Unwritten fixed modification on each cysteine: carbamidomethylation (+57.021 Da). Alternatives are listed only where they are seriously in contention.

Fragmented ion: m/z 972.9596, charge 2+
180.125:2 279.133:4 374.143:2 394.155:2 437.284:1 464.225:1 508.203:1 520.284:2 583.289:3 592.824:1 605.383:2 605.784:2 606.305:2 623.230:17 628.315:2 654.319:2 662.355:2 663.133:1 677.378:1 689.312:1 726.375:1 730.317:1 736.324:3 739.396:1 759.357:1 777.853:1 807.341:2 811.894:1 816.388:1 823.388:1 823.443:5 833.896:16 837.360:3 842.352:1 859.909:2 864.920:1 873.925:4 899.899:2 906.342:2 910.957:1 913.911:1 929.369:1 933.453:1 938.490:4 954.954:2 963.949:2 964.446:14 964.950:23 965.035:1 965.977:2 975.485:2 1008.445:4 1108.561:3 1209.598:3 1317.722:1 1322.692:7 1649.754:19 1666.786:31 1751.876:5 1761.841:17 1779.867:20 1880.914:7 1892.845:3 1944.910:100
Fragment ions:
y2 +M(+15.99)L	279.133
y10	1108.561
y12 +TL	1322.692
b6	623.230
b8 +TL	837.360
b16	1666.786
b16++	833.896
b16-NH3	1649.754
precursor-H2O++	963.949
precursor-NH3++	964.446
precursor	1944.910
precursor-NH3++ isotope	964.950
First choice: DSDAFSTLM(+15.99)PSSVKALM(+15.99)L, 0.60; else another sequence or form, 0.40
Measured neutral mass: 1943.905 Da

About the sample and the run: Species sampled: Homo sapiens. Protease: trypsin. The fragmentation method was CID, and the measurements were made on timsTOF Pro.